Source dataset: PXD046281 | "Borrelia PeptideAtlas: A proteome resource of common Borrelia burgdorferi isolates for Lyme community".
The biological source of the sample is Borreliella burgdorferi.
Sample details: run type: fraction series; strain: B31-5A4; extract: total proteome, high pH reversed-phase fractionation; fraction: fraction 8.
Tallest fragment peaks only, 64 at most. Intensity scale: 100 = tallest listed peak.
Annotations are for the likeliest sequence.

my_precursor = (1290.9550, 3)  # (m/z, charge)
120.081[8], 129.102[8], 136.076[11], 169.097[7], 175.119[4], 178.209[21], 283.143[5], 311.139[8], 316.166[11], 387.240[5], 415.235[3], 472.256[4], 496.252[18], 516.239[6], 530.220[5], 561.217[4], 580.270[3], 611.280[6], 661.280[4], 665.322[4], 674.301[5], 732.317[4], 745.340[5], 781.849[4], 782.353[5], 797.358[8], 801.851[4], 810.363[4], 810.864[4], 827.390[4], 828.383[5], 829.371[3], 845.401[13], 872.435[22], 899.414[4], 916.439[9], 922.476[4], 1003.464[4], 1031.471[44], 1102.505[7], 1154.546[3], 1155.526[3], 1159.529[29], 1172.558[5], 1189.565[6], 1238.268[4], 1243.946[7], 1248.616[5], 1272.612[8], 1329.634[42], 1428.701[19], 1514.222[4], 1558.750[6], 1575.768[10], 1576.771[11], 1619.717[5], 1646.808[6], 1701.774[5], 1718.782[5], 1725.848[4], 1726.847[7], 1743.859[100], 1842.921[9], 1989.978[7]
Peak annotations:
175.119	y1+ +R
496.252	y4+ +SYA
611.280	y5+ +D
797.358	y6+ +W
1031.471	y8+ +PH
516.239	y8++
1102.505	y9+ +A
1159.529	y10+ +G
580.270	y10++
1272.612	y11+ +L
1329.634	y12+ +G
665.322	y12++
1428.701	y13+ +V
1575.768	y14+ +F
1646.808	y15+ +A
1743.859	y16+ +P
872.435	y16++
1842.921	y17+ +V
1514.222	y29++
781.849	b16++
1619.717	b17+ +G
810.363	b17++
1718.782	b18+ +V
1558.750	y14-NH3+
1725.848	y16-H2O+
1726.847	y16-NH3+
169.097	int PA
283.143	int YF-CO
311.139	int YF
316.166	int PAF
415.235	int FVPA
472.256	int PAFVG
120.081	immonium F
136.076	immonium Y
782.353	b16++ isotope
810.864	b17++ isotope
1576.771	y14+ isotope
Hits:
1. [Acetyl]-KSSDAEALASSVSDN[Deamidated]GGVYFVPAFVGLGAPHWDSYAR [85%]
Modified residues: acetylation on the N-terminus and deamidation on N15
Elemental formula: C174H252N44O57
Monoisotopic mass: 3869.8173 Da
Precursor neutral mass: 3869.843 Da
Order not shown by the fragments: K1-L8, A9-G16, Y19-F20, P30-H31, S34-A36